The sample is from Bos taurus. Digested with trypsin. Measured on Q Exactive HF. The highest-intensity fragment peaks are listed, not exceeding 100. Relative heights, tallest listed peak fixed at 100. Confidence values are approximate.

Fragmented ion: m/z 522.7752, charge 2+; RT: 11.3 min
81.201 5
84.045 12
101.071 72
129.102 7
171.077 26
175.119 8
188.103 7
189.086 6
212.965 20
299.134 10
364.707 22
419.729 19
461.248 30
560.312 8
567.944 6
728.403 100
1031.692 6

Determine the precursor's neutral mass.
A neutral mass of 1043.536 Da follows from (m/z − 1.00728) × 2.

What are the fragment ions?
175.119 [y1+ +R], 461.248 [y4+ +SQA], 560.312 [y5+ +V], 728.403 [y7+ +PA], 364.707 [y7++], 189.086 [b2+ +ST], 419.729 [y8-H2O++], 171.077 [b2-H2O+], 299.134 [b3-H2O+], 84.045 [Imm-Q-NH3], 101.071 [Imm-Q]

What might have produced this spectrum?
STQPAVSQAR (confidence 99%)

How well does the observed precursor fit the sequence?
The calculated value is m/z 522.7753, and the resulting error is -0.1 ppm.